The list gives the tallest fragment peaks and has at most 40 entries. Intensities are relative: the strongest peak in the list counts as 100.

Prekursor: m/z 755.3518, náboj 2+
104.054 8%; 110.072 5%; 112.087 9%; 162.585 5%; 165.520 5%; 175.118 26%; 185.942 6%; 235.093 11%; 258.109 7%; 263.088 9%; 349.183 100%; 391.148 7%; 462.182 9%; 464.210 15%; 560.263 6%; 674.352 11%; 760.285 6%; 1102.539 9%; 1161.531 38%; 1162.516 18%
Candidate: MMQAMSRPLN[Deamidated]SSR
Estimated probability: 0.99
Modifications: deamidation on N10; Formula: C59H104N20O20S3; Monoisotopic mass: 1508.6898 Da; Precursor mass error: -0.5 ppm; Protein match: Enoyl-CoA hydratase/isomerase domain-containing protein (LtaPh_3633800, A0A640KUU3); Taxon: Leishmania tarentolae
Interpreted peaks:
175.118 → y1
349.183 → y3
464.210 → y4
674.352 → y6
263.088 → b2
391.148 → b3
462.182 → b4
1161.531 → b10
560.263 → y5-NH3
1102.539 → y10-NH3
235.093 → a2
104.054 → immonium M
112.087 → immonium R-NH3

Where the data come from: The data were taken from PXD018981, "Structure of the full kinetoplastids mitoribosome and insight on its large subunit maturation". The study's record names Leishmania tarentolae and Trypanosoma cruzi cruzi. Proteins were subjected to digestion with trypsin. What were the spectra measured on? Q Exactive.